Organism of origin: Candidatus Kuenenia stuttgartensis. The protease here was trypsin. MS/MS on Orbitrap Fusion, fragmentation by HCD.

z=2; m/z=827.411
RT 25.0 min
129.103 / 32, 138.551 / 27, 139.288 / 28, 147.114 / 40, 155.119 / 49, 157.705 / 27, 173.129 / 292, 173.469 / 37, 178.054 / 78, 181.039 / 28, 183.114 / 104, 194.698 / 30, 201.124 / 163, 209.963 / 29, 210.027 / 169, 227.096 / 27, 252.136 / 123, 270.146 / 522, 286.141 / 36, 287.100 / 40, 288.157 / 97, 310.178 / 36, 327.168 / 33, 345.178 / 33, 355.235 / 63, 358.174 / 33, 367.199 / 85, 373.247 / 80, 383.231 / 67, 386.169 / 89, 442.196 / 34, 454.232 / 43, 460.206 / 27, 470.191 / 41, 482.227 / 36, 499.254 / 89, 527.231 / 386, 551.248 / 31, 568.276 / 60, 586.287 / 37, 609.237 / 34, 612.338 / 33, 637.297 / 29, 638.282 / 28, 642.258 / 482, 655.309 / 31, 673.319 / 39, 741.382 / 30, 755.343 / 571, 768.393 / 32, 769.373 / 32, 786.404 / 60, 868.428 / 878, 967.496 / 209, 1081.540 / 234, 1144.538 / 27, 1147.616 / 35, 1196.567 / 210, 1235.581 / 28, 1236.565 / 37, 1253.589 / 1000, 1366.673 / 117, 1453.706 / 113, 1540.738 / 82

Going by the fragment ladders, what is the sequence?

Precursor m/z 827.411 at 2+ works out to 1652.807 Da neutral mass.

y-ion ladder, read starting at the C-terminus, from H2O plus a proton (19.018):
y1 147.114: +128.096 = K
y2 310.178: +163.064 = Y
y3 367.199: +57.021 = G
y4 527.231: +160.032 = C(+57.02)
y5 642.258: +115.027 = D
y6 755.343: +113.085 = L/I
y7 868.428: +113.085 = L/I
y8 967.496: +99.068 = V
y9 1081.540: +114.044 = N
y10 1196.567: +115.027 = D
y11 1253.589: +57.022 = G
y12 1366.673: +113.084 = L/I
y13 1453.706: +87.033 = S
y14 1540.738: +87.032 = S
Taking the last y ion from MH+ leaves 113.08 = L/I

Starting from a proton (1.007), the b series reads from the N-terminus:
b2 201.124: +200.117 = possibly L/I + S, or T + V (order not shown)
b3 288.157: +87.033 = S
b ion 786.404: +498.247 = a stretch that the mass alone does not identify

The matched sequence, ISSIGDNVIIDC(+57.02)GYK, has a theoretical mass of 1652.808 Da. Telling L from I takes more than these masses.

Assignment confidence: high, 99%
What each peak is: 129.10 y1-H2O | 147.11 y1 | 173.13 a2 | 183.11 b2-H2O | 201.12 b2 | 270.15 b3-H2O | 286.14 internal IGD | 287.10 internal GDN | 288.16 b3 | 310.18 y2 | 345.18 internal SSIG | 367.20 y3 | 383.23 b4-H2O | 386.17 internal GDNV | 527.23 y4 | 642.26 y5 | 755.34 y6 | 768.39 b8-H2O | 769.37 b8-NH3 | 786.40 b8 | 868.43 y7 | 967.50 y8 | 1081.54 y9 | 1196.57 y10 | 1235.58 y11-H2O | 1236.57 y11-NH3 | 1253.59 y11 | 1366.67 y12 | 1453.71 y13 | 1540.74 y14